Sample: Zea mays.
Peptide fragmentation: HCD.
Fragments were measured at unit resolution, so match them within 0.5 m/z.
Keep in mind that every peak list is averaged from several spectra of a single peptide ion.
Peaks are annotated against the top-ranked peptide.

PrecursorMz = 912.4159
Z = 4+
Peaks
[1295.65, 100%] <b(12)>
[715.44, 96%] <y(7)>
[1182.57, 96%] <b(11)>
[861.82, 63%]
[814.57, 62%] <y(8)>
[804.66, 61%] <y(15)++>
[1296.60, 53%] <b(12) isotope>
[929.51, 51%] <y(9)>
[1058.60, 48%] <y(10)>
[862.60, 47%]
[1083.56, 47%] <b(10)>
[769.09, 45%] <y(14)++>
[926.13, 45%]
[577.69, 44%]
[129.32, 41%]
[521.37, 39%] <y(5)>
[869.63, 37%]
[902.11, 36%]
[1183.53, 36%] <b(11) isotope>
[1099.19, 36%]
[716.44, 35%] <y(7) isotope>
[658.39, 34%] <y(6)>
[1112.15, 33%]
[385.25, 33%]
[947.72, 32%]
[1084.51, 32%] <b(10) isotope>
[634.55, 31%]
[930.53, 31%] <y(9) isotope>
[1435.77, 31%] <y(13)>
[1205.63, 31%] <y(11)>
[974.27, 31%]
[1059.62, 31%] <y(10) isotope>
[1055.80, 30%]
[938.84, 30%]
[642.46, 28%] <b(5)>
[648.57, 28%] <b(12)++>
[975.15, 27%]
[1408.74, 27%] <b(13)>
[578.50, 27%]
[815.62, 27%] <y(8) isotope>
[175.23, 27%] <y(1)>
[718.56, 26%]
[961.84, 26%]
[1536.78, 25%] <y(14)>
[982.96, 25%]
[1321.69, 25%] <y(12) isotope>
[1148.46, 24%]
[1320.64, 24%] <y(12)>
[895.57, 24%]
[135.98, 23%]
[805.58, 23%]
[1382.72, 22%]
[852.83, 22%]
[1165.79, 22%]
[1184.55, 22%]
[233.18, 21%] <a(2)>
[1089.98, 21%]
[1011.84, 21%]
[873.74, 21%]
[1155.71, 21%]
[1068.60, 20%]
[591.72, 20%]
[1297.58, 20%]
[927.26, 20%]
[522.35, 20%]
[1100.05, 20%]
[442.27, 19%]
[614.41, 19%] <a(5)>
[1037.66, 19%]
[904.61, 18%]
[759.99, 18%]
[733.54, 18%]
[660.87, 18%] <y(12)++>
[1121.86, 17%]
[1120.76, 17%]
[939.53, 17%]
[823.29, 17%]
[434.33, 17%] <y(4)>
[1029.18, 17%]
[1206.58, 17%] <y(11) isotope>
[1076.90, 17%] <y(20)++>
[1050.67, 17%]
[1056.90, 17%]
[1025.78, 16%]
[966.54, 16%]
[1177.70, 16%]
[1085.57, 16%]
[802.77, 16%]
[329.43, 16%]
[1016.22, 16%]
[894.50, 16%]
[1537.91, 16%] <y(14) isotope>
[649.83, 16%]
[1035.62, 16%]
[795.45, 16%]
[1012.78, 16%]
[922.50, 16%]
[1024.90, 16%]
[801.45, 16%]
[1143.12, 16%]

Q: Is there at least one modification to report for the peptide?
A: Yes. The peptide carries the following: acetylation on K18.

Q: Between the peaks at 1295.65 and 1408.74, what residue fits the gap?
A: The gap comes to 113.09. The residue that fits is leucine or isoleucine (L/I), residue mass 113.08.

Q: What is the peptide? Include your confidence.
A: FLEDHPGGDDVLLSSTAK(ac)DATDDFEDVGHSSTAR (firm, 98%)

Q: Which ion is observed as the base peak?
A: You are looking at b(12) at m/z 1295.65, which corresponds to the first 12 residues (FLEDHPGGDDVL), charge 1+.